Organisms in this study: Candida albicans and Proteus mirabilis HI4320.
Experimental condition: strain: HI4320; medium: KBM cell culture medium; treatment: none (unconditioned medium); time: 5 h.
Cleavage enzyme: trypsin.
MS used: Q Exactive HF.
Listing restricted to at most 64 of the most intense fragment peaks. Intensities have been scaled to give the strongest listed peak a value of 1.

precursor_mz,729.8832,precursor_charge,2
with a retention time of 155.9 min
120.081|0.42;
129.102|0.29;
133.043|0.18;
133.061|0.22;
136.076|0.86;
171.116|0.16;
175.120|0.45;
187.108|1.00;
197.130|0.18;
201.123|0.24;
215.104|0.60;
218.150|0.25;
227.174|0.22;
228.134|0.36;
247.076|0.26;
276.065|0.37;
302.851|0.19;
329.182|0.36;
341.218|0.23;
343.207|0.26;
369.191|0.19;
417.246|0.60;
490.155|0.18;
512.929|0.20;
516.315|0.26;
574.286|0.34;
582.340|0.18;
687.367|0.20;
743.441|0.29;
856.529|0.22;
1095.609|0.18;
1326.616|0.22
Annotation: 218.15 y2 +AK, 417.25 y4 +AQ, 516.32 y5 +V, 743.44 y7 +NL, 856.53 y8 +L, 215.10 b2 +DV, 490.16 b4 +DC(+57.02), 129.10 y1-H2O, 201.12 y2-NH3, 329.18 y3-NH3, 187.11 a2, 341.22 internal LLN, 133.04 immonium C(cam)
Putative IDs:
- DVDC(+57.02)LLNLVAQAK (almost certain, 99%)
Mods: carbamidomethylation on C4
Formula: C62H107N17O21S
Calculated mass: 1457.7548 Da
Precursor mass error: -2.0 ppm
Share of listed intensity explained: 46%
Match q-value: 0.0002
Source protein: 2-octaprenyl-3-methyl-6-methoxy-1,4-benzoquinol hydroxylase (ubiF, B4EV29)
Observed mass: 1457.752 Da
Residues whose order the peaks leave open: D1-V2, D3-C4, N7-L8, A10-Q11, A12-K13